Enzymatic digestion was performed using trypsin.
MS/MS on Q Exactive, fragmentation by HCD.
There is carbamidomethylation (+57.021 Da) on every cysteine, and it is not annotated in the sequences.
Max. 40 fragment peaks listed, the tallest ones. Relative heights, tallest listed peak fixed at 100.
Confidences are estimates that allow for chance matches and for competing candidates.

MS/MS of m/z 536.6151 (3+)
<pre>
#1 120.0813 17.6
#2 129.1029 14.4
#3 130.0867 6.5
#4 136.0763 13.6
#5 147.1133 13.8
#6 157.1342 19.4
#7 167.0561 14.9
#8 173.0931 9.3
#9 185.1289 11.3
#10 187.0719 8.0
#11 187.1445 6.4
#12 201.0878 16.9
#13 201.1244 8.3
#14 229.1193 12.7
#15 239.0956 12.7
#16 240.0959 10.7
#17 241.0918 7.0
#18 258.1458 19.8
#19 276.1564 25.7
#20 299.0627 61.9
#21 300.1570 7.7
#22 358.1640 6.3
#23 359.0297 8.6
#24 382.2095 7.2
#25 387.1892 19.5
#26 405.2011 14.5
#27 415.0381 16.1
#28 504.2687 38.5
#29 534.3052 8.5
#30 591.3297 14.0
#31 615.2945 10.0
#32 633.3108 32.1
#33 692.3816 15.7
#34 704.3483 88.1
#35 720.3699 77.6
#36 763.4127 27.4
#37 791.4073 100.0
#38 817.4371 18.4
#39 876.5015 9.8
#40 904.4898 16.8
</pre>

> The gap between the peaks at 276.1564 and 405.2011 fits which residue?
The spacing comes out at 129.0447. That corresponds to glutamate (E), residue mass 129.0426.

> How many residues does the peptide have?
It contains 14 residues.

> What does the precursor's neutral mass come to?
Applying (m/z − 1.00728) × 3 yields 1606.823 Da.

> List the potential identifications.
YRTIGEALAEVEEK
Posterior probability: 99%
Not ruled out: none in contention

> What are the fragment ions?
b7 = 791.4073, y6 = 704.3483, b6 = 720.3699, y4 = 504.2687, y5 = 633.3108, a7 = 763.4127, y2 = 276.1564, y2-H2O = 258.1458, y3-H2O = 387.1892, internal AL-CO = 157.1342, y7 = 817.4371, internal EA = 201.0878, b8 = 904.4898, y3 = 405.2011, y1-H2O = 129.1029, b5 = 591.3297, y1 = 147.1133, immonium Y = 136.0763, internal EV = 229.1193, internal AL = 185.1289, y5-H2O = 615.2945, a8 = 876.5015, internal EA-CO = 173.0931, b4 = 534.3052, internal EV-CO = 201.1244, internal GE = 187.0719, internal IGE = 300.1570, y1-NH3 = 130.0867, internal EVE = 358.1640

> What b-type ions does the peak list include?
b4, b5, b6, b7 and b8.